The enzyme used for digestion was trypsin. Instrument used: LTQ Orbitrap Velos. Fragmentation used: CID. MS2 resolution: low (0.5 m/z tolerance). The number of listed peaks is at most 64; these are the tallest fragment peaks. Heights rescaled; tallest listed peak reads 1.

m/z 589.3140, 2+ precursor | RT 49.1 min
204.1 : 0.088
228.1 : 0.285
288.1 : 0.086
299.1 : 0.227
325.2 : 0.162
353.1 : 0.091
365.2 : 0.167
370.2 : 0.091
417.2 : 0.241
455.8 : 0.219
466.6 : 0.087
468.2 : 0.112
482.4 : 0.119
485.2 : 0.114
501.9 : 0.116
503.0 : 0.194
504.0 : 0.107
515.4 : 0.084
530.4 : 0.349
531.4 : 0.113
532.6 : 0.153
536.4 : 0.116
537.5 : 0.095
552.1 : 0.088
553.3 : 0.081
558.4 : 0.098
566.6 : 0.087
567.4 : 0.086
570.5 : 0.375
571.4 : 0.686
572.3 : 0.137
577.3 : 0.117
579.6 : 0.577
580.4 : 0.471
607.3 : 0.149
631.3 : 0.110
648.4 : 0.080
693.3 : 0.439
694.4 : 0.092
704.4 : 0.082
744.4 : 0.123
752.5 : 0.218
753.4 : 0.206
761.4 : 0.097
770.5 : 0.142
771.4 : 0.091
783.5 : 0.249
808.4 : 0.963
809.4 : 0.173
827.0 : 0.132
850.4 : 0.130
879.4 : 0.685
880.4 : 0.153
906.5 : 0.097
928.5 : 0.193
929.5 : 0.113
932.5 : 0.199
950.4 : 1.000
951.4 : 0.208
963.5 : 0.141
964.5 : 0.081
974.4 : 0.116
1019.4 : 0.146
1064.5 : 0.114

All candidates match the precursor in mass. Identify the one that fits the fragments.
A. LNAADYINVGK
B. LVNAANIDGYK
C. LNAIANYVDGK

LNAADYINVGK, labeled A.

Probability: 0.99
Peak annotations:
y9	950.4
y7	808.4
y8	879.4
y6	693.3
y5	530.4
b2	228.1
y4	417.2
b3	299.1
y9 13C	951.4
y7 13C	809.4
y8 13C	880.4
b9	974.4
y10	1064.5
b5	485.2
y5 13C	531.4
b7	761.4
y6 13C	694.4
b4-NH3	353.1
b4	370.2
y2	204.1
b6	648.4